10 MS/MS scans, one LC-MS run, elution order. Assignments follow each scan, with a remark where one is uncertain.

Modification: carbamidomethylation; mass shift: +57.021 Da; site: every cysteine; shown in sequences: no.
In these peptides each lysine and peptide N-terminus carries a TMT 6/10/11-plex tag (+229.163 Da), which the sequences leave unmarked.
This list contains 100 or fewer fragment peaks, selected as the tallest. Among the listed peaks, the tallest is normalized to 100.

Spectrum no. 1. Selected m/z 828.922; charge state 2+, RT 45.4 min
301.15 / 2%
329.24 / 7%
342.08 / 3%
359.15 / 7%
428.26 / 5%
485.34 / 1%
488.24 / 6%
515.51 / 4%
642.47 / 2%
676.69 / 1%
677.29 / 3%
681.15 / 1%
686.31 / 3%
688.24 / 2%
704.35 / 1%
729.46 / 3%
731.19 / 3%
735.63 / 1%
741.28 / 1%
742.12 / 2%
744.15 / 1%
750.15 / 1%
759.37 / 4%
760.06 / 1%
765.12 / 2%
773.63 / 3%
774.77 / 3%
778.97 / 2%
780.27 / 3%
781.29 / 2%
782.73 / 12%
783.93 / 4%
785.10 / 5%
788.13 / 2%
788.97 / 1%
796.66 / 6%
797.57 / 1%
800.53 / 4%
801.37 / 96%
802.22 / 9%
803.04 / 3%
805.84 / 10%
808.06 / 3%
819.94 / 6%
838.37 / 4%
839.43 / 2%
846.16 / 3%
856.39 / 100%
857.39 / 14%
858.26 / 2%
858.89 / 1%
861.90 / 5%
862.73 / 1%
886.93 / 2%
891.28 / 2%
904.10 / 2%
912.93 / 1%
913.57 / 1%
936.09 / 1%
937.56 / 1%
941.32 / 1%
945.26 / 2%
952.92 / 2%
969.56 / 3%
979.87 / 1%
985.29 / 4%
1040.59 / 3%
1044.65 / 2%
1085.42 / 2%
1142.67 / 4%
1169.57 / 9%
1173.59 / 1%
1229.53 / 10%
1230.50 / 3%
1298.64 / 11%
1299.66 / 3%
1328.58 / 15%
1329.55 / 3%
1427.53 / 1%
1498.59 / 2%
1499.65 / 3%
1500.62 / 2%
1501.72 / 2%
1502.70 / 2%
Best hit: VVSGNDPAAEEPSR
Certainty: 0.99
Explained intensity: 69%
Species: Mus musculus
What each peak is: b1 329.24 | y3-NH3 342.08 | y3 359.15 | b2 428.26 | y4 488.24 | b5 686.31 | y7 759.37 | b6 801.37 | b6 isotope 802.22 | p-H2O++ 819.94 | y8-H2O 838.37 | y8 856.39 | y8 isotope 857.39 | b8 969.56 | b9 1040.59 | b10 1169.57 | y12 1229.53 | y12 isotope 1230.50 | b11 1298.64 | b11 isotope 1299.66 | y13 1328.58 | y13 isotope 1329.55

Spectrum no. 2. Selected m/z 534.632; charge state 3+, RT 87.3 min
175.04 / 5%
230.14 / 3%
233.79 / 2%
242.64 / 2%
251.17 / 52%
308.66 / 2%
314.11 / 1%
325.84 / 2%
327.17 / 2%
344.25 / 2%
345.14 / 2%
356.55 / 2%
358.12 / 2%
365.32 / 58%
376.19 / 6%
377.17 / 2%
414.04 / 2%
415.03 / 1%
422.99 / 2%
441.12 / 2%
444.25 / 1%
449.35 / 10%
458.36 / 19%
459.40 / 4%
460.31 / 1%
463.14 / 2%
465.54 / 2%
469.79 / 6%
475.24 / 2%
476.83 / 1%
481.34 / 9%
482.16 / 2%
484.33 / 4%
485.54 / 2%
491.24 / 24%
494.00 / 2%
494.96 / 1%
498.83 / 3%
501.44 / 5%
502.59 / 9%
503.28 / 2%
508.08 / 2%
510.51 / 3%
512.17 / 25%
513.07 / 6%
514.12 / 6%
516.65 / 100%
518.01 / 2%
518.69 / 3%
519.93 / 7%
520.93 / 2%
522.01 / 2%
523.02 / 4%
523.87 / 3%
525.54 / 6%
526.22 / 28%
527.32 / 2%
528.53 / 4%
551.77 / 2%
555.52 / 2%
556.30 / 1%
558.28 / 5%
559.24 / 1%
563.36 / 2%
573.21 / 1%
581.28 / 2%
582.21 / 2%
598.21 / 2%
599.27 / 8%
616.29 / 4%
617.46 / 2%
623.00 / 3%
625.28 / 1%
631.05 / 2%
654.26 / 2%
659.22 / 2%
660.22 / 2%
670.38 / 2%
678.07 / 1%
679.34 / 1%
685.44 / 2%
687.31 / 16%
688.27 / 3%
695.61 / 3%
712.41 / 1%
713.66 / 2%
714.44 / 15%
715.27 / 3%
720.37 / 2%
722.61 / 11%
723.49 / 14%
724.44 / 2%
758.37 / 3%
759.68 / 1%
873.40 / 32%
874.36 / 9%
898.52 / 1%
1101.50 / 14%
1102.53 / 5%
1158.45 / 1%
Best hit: QTVEADIN[+0.9840]GLRR
Certainty: 0.99
Explained intensity: 42%
Species: Mus musculus
What each peak is: y1 175.04 | y4++ 251.17 | b1 358.12 | y6++ 365.32 | y8-H2O++ 449.35 | y8++ 458.36 | y4-NH3 484.33 | y4 501.44 | y9++ 523.02 | b3 558.28 | b3 isotope 559.24 | y5-NH3 599.27 | y5 616.29 | y5 isotope 617.46 | y11++ 623.00 | b4 687.31 | b4 isotope 688.27 | b11++ 714.44 | b5 758.37 | b6 873.40 | b6 isotope 874.36 | b8 1101.50 | b8 isotope 1102.53

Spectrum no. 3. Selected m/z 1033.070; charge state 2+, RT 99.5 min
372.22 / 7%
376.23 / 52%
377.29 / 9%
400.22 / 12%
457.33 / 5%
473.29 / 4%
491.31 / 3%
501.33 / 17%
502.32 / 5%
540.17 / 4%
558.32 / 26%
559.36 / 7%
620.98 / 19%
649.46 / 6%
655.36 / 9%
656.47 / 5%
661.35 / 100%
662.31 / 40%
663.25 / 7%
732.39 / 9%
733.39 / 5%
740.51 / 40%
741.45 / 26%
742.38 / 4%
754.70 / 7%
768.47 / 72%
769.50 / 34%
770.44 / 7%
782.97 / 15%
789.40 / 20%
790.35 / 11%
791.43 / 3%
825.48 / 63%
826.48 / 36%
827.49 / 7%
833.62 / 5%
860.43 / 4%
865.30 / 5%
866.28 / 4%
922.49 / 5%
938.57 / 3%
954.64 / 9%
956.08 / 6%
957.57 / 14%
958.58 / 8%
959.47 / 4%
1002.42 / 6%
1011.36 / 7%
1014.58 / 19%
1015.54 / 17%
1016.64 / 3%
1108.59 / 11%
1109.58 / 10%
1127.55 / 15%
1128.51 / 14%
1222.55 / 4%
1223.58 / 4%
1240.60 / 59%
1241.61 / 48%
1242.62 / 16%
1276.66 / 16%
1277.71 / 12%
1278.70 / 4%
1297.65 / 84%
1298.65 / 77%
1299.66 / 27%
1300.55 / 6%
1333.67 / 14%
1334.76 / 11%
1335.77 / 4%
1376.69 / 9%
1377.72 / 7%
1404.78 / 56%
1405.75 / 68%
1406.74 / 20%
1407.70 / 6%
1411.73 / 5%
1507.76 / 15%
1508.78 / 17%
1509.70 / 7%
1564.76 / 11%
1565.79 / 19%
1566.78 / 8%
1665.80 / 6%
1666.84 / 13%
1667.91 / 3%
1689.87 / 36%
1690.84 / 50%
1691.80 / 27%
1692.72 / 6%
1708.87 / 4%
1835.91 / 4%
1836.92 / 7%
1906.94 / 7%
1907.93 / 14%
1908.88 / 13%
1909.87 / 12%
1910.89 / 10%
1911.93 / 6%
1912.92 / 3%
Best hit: GLTGPIGP[+15.9949]P[+15.9949]GPAGAP[+15.9949]GDK
Certainty: 0.75
What each peak is: a2 372.22 | y1 376.23 | y1 isotope 377.29 | b2 400.22 | y2 491.31 | b3 501.33 | b3 isotope 502.32 | b4-H2O 540.17 | b4 558.32 | b4 isotope 559.36 | y11++ 620.98 | y12++ 649.46 | b5 655.36 | b5 isotope 656.47 | y4 661.35 | y4 isotope 662.31 | y5 732.39 | y5 isotope 733.39 | a6 740.51 | b6 768.47 | b6 isotope 769.50 | y15++ 782.97 | y6 789.40 | y6 isotope 790.35 | b7 825.48 | b7 isotope 826.48 | y16++ 833.62 | y7 860.43 | b8 938.57 | y8 957.57 | y8 isotope 958.58 | y9 1014.58 | b10 1108.59 | y10 1127.55 | y11-H2O 1222.55 | y11-NH3 1223.58 | y11 1240.60 | y11 isotope 1241.61 | b12 1276.66 | b12 isotope 1277.71 | y12 1297.65 | y12 isotope 1298.65 | b13 1333.67 | b13 isotope 1334.76 | b14 1404.78 | y14 1507.76 | y14 isotope 1508.78 | y15 1564.76 | y16 1665.80 | b17 1689.87

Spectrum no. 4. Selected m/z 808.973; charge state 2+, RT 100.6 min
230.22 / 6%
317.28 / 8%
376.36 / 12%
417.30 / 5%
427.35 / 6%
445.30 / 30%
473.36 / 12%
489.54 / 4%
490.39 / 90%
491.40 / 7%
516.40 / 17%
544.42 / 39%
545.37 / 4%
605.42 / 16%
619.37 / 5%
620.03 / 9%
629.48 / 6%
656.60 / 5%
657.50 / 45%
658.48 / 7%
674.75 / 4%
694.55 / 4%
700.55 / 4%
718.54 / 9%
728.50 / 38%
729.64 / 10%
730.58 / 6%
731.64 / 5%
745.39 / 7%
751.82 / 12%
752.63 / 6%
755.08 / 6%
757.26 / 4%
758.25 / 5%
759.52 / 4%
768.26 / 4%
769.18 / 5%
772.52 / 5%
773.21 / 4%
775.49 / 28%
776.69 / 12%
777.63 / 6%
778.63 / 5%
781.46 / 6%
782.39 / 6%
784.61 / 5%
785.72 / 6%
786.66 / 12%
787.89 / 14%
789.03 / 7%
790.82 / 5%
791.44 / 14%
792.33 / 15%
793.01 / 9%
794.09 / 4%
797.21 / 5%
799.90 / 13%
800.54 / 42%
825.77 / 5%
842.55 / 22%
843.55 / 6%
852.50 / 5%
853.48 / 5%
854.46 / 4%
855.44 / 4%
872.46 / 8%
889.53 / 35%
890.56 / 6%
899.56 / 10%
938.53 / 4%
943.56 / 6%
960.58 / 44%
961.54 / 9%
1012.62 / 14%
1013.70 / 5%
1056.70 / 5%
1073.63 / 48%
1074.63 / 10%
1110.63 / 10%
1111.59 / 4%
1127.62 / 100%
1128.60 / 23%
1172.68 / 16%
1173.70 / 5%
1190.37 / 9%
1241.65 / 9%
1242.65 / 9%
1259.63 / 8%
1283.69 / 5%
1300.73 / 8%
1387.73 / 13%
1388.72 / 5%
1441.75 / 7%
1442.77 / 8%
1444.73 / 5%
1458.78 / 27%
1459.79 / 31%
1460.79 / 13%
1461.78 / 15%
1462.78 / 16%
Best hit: SQVLANGLDNK
Certainty: 0.99
Explained intensity: 64%
What each peak is: b1 317.28 | y1 376.36 | a2 417.30 | b2-H2O 427.35 | b2 445.30 | y2-NH3 473.36 | y2 490.39 | y2 isotope 491.40 | a3 516.40 | b3 544.42 | b3 isotope 545.37 | y3 605.42 | a4 629.48 | b4 657.50 | b4 isotope 658.48 | y4 718.54 | b5 728.50 | b5 isotope 729.64 | y5 775.49 | y5 isotope 776.69 | p-H2O++ 799.90 | b6 842.55 | b6 isotope 843.55 | y6-NH3 872.46 | y6 889.53 | y6 isotope 890.56 | b7 899.56 | y7-NH3 943.56 | y7 960.58 | y7 isotope 961.54 | b8 1012.62 | b8 isotope 1013.70 | y8-NH3 1056.70 | y8 1073.63 | y8 isotope 1074.63 | b9-NH3 1110.63 | b9-NH3 isotope 1111.59 | b9 1127.62 | b9 isotope 1128.60 | y9 1172.68 | y9 isotope 1173.70 | b10 1241.65 | y10-NH3 1283.69 | y10 1300.73

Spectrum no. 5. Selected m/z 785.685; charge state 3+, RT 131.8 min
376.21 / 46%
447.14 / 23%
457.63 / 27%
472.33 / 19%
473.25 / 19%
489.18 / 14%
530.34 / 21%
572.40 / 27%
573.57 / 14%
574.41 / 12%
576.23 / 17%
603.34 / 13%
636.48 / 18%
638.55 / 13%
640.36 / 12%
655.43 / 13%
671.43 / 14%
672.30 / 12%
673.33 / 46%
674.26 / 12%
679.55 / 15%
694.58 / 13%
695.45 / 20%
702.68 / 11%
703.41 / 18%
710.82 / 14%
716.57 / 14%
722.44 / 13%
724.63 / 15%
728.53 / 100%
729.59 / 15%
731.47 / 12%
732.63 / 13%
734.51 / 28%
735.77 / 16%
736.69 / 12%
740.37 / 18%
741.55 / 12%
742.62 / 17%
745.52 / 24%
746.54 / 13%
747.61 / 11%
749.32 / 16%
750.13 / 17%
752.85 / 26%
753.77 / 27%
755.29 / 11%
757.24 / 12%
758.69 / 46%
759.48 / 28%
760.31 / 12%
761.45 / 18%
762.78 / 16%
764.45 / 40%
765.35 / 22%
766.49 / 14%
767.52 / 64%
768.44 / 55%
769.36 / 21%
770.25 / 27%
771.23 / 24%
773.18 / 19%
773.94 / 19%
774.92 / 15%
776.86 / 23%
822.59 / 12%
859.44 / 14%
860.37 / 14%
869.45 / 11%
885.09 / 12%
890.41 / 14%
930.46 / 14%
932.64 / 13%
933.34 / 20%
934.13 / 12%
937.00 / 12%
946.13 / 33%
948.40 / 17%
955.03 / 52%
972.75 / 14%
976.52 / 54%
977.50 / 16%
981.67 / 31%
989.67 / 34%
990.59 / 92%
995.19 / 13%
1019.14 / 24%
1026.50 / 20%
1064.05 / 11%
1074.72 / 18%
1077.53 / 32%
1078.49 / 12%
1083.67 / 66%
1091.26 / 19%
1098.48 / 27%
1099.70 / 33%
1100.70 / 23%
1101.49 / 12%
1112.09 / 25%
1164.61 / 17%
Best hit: DNLTLW[+3.9949]TSDQQDEEAGEGN
Certainty: 0.40
What each peak is: y4 376.21 | y5 447.14 | b3 572.40 | y6 576.23 | b9++ 640.36 | b4 673.33 | b4 isotope 674.26 | b13++ 890.41 | b14-H2O++ 946.13 | y9 948.40 | b14++ 955.03 | b6 976.52 | b6 isotope 977.50 | b15-H2O++ 981.67 | b15++ 990.59 | b16++ 1019.14 | b7 1077.53 | b7 isotope 1078.49 | b17++ 1083.67 | b18++ 1112.09 | b8 1164.61

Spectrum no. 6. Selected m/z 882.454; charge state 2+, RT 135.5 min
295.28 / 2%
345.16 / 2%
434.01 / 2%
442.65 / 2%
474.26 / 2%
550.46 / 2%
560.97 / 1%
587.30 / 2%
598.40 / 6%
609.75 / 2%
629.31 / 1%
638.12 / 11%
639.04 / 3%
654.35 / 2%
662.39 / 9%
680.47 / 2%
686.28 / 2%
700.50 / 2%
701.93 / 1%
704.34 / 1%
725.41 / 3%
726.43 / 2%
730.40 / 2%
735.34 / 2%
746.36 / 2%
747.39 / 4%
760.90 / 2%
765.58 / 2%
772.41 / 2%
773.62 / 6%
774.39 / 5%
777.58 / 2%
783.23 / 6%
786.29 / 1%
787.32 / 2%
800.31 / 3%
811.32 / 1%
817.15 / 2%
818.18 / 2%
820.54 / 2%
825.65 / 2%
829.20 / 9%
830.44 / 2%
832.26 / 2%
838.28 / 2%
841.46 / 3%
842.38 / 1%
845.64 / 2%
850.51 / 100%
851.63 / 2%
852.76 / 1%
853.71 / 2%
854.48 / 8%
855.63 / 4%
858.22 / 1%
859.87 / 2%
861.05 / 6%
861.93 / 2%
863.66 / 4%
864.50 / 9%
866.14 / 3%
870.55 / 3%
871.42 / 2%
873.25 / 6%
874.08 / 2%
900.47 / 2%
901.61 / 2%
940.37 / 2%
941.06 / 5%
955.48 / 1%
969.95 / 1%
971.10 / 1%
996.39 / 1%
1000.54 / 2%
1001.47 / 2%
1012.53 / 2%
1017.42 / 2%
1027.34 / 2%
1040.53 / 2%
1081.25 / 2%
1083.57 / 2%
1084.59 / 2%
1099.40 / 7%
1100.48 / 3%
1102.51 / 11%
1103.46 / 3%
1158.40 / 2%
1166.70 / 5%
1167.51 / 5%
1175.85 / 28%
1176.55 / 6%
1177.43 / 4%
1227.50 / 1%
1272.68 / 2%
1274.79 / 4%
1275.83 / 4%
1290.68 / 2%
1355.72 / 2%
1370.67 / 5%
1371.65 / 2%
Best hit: DEILEASDGIM[+15.9949]VAR
Certainty: 0.80
What each peak is: y6 662.39 | b4 700.50 | b5 829.20 | y8 864.50 | b8-H2O 1084.59 | b8 1102.51 | b8 isotope 1103.46 | y12 1290.68

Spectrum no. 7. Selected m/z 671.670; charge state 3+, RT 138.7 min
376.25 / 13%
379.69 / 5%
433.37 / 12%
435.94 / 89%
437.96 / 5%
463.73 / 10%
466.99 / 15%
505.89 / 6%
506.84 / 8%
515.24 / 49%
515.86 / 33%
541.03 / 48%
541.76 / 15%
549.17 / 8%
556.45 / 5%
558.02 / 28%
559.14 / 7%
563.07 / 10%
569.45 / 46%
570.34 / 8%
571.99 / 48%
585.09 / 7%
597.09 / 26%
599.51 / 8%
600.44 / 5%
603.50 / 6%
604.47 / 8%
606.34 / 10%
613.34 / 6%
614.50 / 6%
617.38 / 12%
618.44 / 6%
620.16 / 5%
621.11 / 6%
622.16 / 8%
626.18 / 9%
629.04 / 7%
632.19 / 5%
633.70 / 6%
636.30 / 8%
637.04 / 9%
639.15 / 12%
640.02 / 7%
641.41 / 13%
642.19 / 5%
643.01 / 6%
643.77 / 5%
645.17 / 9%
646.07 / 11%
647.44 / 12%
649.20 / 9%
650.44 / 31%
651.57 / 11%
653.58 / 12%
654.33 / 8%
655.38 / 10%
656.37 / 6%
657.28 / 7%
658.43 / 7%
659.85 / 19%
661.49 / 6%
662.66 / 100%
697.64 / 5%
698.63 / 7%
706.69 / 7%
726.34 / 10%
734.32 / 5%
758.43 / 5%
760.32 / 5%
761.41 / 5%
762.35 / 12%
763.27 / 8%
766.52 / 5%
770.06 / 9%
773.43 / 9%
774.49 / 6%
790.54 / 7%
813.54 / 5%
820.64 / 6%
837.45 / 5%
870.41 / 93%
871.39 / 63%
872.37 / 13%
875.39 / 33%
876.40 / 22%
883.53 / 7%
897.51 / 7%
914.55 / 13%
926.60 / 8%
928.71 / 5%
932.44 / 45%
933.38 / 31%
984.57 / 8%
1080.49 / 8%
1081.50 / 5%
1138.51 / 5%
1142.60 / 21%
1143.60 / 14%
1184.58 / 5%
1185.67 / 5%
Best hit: TDSNDLGPLPPGWEER at M+1
Certainty: 0.90
Explained intensity: 47%
Species: Mus musculus
What each peak is: y3 433.37 | y7++ 435.94 | b8++ 515.24 | y9++ 541.03 | y10++ 569.45 | b9++ 571.99 | y11++ 626.18 | b4 647.44 | b11-H2O++ 659.85 | b5 762.35 | y6 773.43 | y7 870.41 | y7 isotope 871.39 | b6 875.39 | b6 isotope 876.40 | b7 932.44 | b7 isotope 933.38 | y9 1080.49 | y9 isotope 1081.50 | b9 1142.60 | b9 isotope 1143.60

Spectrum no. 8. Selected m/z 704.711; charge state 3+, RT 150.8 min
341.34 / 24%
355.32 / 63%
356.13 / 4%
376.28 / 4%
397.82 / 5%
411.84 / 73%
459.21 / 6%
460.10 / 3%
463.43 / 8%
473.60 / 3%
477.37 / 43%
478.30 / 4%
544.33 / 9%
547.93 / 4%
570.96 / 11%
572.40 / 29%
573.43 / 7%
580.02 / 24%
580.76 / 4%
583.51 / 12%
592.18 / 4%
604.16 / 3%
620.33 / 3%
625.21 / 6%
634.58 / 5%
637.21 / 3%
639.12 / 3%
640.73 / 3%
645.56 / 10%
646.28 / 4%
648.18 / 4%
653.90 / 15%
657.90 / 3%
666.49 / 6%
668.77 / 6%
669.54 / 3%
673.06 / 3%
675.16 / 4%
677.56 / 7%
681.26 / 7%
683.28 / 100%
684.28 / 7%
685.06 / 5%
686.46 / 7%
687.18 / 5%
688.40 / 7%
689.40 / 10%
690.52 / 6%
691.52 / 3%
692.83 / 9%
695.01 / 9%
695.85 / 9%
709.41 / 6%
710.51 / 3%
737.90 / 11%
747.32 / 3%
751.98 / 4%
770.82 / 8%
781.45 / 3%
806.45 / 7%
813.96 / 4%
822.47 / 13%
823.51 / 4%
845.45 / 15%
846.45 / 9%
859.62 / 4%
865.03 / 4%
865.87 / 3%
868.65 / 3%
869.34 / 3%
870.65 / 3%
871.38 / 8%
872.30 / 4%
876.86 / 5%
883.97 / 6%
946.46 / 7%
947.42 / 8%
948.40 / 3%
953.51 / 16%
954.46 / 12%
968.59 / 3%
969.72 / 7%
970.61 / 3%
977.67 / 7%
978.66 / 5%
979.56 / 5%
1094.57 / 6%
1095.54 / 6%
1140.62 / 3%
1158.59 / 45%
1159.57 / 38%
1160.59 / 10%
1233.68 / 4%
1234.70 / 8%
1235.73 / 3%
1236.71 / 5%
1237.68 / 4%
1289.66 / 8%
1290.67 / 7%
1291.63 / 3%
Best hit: TQIHIMPDTPEIM[+15.9949]LAR at M+1
Certainty: 0.75
Alternative assignments: TQIHIMPDTP[+15.9949]EIMLAR at M+1 0.20
Localization is not certain.
Species: Mus musculus
What each peak is (first sequence): b4++ 355.32 | b5++ 411.84 | b2 459.21 | b6++ 477.37 | a3 544.33 | y10-H2O++ 570.96 | b3 572.40 | b3 isotope 573.43 | y10++ 580.02 | b8++ 583.51 | y11++ 645.56 | y12-H2O++ 692.83 | b4 709.41 | b4 isotope 710.51 | b11-H2O++ 737.90 | y13++ 770.82 | b5 822.47 | b5 isotope 823.51 | y7 845.45 | y7 isotope 846.45 | y8 946.46 | b6 953.51 | b6 isotope 954.46 | y10 1158.59 | y10 isotope 1159.57 | y11 1289.66 | y11 isotope 1290.67

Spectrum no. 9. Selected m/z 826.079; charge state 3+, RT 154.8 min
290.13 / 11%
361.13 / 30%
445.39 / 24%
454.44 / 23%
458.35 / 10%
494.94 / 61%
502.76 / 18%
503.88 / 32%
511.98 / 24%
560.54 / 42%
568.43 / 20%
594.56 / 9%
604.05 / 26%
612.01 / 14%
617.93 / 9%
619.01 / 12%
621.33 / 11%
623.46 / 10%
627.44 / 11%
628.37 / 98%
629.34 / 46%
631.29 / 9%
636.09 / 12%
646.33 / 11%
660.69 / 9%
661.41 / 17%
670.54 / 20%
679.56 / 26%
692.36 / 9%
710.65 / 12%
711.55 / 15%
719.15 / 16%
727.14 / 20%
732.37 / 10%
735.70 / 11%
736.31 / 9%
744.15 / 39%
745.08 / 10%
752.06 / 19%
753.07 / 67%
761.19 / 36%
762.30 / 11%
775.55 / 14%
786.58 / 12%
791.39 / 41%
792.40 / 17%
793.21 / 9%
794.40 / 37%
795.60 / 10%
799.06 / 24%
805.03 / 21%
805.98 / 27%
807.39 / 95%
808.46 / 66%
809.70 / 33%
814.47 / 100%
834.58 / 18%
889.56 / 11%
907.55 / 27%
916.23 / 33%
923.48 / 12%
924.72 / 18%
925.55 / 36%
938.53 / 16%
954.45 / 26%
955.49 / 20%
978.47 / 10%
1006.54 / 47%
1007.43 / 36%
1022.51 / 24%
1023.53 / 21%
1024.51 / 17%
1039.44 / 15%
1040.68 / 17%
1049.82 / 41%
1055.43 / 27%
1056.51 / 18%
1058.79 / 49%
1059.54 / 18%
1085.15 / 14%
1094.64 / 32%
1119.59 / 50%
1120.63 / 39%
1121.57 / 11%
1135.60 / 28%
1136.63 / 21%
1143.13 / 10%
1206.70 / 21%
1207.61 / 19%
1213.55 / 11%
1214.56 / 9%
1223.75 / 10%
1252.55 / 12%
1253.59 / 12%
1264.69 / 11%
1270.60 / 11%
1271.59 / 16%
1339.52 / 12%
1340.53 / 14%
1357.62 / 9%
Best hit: DLYANTVLSGGTTM[+31.9898]YPGIADR
Certainty: 0.45
Alternative assignments: DLYANTVLSGGTTM[+31.9898]YPGLADR 0.45
These differ only by I and L, which have the same mass.
What each peak is (first sequence): y2 290.13 | y3 361.13 | b2 458.35 | b3 621.33 | b10-H2O++ 623.46 | y6 628.37 | y6 isotope 629.34 | y13++ 679.56 | b4 692.36 | b12++ 711.55 | y14++ 736.31 | b13-H2O++ 753.07 | y7 791.39 | y7 isotope 792.40 | b14-H2O++ 834.58 | b6 907.55 | y8 954.45 | y8 isotope 955.49 | b7 1006.54 | b7 isotope 1007.43 | y9 1055.43 | y9 isotope 1056.51 | b18++ 1058.79 | b19-H2O++ 1085.15 | b8 1119.59 | b8 isotope 1120.63 | b9 1206.70 | b9 isotope 1207.61 | y11 1213.55 | y11 isotope 1214.56 | y12 1270.60 | y13 1357.62

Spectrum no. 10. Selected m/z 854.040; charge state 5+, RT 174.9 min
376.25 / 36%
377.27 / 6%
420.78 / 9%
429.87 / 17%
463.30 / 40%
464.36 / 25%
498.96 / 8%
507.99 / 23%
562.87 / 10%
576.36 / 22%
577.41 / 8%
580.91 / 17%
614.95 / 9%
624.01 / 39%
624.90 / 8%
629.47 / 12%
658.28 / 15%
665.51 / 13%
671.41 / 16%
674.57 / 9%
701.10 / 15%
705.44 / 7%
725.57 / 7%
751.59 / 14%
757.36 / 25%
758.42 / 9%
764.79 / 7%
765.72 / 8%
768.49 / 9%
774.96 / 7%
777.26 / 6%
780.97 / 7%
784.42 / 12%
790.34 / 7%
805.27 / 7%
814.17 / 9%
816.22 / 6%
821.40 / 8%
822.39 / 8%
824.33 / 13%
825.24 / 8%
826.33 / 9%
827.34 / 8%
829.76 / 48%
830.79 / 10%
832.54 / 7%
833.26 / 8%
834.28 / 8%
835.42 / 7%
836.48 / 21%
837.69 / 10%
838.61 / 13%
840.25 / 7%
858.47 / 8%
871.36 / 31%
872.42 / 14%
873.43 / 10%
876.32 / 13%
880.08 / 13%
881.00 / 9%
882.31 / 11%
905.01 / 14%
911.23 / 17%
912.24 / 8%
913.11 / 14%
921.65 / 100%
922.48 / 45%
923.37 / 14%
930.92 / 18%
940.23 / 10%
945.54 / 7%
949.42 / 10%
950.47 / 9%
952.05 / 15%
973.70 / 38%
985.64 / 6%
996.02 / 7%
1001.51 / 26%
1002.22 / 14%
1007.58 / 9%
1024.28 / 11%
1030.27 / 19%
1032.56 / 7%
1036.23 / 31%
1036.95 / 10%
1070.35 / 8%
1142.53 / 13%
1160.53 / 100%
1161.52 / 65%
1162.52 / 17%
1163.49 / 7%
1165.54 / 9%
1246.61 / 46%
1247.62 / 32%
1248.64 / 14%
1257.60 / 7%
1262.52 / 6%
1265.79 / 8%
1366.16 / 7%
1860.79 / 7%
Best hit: ALDEVTSSQPPPPPPPPPPTQEAQETTPSLDEELSK at M+1
Certainty: 0.80
What each peak is: y1 376.25 | y1 isotope 377.27 | b6++ 429.87 | y2 463.30 | y3 576.36 | y3 isotope 577.41 | b9++ 580.91 | y9++ 624.01 | b10++ 629.47 | b4 658.28 | y10++ 674.57 | y4 705.44 | b5 757.36 | b5 isotope 758.42 | b13++ 774.96 | b6 858.47 | b7 945.54 | y6 949.42 | b8 1032.56 | b9-H2O 1142.53 | b9 1160.53 | b9 isotope 1161.52 | y19++ 1165.54 | y9 1246.61 | y9 isotope 1247.62 | b10 1257.60

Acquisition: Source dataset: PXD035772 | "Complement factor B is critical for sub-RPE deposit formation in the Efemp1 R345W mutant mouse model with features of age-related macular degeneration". The sample derives from Mus musculus. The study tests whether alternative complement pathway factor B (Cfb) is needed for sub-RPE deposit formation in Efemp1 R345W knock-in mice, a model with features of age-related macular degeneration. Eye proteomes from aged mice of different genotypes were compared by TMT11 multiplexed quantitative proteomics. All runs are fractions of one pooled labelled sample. The enzyme used for digestion was trypsin. Peptides were fragmented with CID and the spectra were recorded on Orbitrap Fusion Lumos. Expect fragment mass errors of up to 0.5 m/z.